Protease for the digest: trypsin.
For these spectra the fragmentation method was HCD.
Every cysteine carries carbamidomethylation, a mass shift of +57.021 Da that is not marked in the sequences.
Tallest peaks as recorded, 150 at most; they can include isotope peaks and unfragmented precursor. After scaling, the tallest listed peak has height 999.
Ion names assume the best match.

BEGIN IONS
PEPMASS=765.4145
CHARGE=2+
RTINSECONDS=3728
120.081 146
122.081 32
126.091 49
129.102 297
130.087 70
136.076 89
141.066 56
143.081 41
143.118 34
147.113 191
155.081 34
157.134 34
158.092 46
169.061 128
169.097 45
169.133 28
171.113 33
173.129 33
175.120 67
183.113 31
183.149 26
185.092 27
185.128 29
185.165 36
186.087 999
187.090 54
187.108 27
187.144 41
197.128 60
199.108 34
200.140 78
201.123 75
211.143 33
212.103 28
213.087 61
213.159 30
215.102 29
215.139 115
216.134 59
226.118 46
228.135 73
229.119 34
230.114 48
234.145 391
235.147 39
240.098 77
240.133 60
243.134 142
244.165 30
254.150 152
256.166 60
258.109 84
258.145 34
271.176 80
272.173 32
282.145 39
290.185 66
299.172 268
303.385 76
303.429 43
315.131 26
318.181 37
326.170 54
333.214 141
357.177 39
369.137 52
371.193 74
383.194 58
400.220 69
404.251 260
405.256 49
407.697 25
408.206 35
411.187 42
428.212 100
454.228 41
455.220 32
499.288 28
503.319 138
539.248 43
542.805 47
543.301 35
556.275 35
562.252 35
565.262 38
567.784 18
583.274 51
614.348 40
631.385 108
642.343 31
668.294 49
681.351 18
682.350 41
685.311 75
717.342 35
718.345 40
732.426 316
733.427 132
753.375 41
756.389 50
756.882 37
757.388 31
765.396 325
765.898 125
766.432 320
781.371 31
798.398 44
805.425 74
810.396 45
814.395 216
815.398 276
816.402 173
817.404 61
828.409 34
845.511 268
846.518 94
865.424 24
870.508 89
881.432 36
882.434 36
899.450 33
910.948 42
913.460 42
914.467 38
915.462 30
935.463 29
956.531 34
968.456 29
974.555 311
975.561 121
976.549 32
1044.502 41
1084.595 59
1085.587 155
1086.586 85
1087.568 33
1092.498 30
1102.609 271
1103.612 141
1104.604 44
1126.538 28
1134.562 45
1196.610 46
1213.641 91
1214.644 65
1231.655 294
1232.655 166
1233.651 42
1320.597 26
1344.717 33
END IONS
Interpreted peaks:
| m/z | ion |
|---|---|
| 147.113 | y1 +K |
| 234.145 | y2 +S |
| 333.214 | y3 +V |
| 404.251 | y4 +A |
| 503.319 | y5 +V |
| 732.426 | y7 +TQ |
| 845.511 | y8 +L |
| 974.555 | y9 +E |
| 1102.609 | y10 +Q |
| 1231.655 | y11 +E |
| 186.087 | b2 +AN |
| 299.172 | b3 +I |
| 428.212 | b4 +E |
| 556.275 | b5 +Q |
| 685.311 | b6 +E |
| 798.398 | b7 +L |
| 899.450 | b8 +T |
| 129.102 | y1-H2O |
| 130.087 | y1-NH3 |
| 216.134 | y2-H2O |
| 614.348 | y6-NH3 |
| 1084.595 | y10-H2O |
| 1085.587 | y10-NH3 |
| 542.805 | y10-H2O²⁺ |
| 1213.641 | y11-H2O |
| 169.061 | b2-NH3 |
| 282.145 | b3-NH3 |
| 411.187 | b4-NH3 |
| 539.248 | b5-NH3 |
| 668.294 | b6-NH3 |
| 781.371 | b7-NH3 |
| 881.432 | b8-H2O |
| 158.092 | a2 |
| 271.176 | a3 |
| 400.220 | a4 |
| 143.118 | internal VA-CO |
| 169.097 | internal VS-H2O |
| 171.113 | internal VA |
| 187.108 | internal VS |
| 187.144 | internal LT-CO |
| 197.128 | internal LT-H2O |
| 200.140 | internal NI-CO |
| 212.103 | internal TQ-H2O |
| 215.139 | internal LT |
| 228.135 | internal NI |
| 230.114 | internal TQ |
| 240.098 | internal EQ-H2O |
| 240.133 | internal AVS-H2O |
| 243.134 | internal IE |
| 258.109 | internal EQ |
| 258.145 | internal AVS |
| 357.177 | internal NIE |
| 371.193 | internal IEQ |
| 187.090 | b2 M+1 |
| 235.147 | y2 M+1 |
| 405.256 | y4 M+1 |
| 543.301 | y10-H2O²⁺ M+1 |
| 733.427 | y7 M+1 |
| 846.518 | y8 M+1 |
| 882.434 | b8-H2O M+1 |
| 975.561 | y9 M+1 |
| 1086.586 | y10-NH3 M+1 |
| 1103.612 | y10 M+1 |
| 1214.644 | y11-H2O M+1 |
| 1232.655 | y11 M+1 |
| 1233.651 | y11 M+2 |
Best candidate: ANIEQELTQVAVSK 0.99
Monoisotopic mass: 1528.8097 Da | Share of listed intensity explained: 61% | Bond coverage: 12 of 13 | Precursor neutral mass: 1528.814 Da | Residues the ladder does not order: A1-N2
Likely interfering peptide: AALAM[Oxidation]FQGSEDKIVPPEQSEK [z=3] - b2 143.081, b3 256.166, y6 717.342, y7 814.395, y8 913.460